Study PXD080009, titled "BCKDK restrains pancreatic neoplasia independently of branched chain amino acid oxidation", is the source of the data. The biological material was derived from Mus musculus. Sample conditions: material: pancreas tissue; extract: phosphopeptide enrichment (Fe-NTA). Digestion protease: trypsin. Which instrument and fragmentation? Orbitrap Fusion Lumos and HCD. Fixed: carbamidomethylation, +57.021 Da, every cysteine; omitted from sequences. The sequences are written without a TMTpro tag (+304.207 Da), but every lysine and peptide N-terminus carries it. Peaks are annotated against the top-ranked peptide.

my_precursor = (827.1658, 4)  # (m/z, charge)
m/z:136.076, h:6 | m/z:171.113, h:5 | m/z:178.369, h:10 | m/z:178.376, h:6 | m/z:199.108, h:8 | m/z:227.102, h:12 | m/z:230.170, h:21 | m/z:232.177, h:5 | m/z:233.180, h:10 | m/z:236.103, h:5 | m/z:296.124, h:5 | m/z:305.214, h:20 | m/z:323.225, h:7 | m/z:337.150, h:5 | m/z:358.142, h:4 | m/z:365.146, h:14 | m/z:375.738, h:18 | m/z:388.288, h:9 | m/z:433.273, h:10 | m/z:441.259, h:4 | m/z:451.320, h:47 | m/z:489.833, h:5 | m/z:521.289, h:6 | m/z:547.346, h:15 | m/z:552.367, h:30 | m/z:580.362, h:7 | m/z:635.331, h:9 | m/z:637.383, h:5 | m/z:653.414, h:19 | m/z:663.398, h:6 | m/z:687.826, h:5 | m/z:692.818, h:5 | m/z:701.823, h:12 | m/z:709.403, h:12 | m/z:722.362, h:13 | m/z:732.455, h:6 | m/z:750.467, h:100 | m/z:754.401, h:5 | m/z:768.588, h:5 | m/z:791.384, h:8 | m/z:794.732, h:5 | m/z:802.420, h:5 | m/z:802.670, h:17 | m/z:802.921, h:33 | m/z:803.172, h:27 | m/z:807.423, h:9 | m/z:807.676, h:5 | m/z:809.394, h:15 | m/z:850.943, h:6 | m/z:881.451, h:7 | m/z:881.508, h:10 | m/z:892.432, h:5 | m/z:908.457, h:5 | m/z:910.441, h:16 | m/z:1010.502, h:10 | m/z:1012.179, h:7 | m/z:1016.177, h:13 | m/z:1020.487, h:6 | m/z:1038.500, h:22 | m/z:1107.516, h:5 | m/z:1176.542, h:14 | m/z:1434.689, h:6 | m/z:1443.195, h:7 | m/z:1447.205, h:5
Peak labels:
m/z 451.320: y_1
m/z 580.362: y_2
m/z 709.403: y_3
m/z 881.451: y_5
m/z 1010.502: y_6
m/z 850.943: y_9++
m/z 908.457: y_10++
m/z 433.273: b_1
m/z 489.833: b_3++
m/z 547.346: b_4++
m/z 754.401: b_8-H3PO4++
m/z 802.670: precursor-H3PO4++++
m/z 305.214: intact tag
m/z 802.921: precursor-H3PO4++++ M+1
m/z 803.172: precursor-H3PO4++++ M+2
Best hit: QKIDS(+79.97)DDDEEKEGDEEK (99%)
Modified residues: phosphorylation on S5; Theoretical neutral mass: 3304.6342 Da; Matched intensity: 30%; Bond coverage: 10 of 16; Organism: Mus musculus; Measured neutral mass: 3304.634 Da; Residues whose order the peaks leave open: K2-I3, S5-D7, E9-K11, G13-D14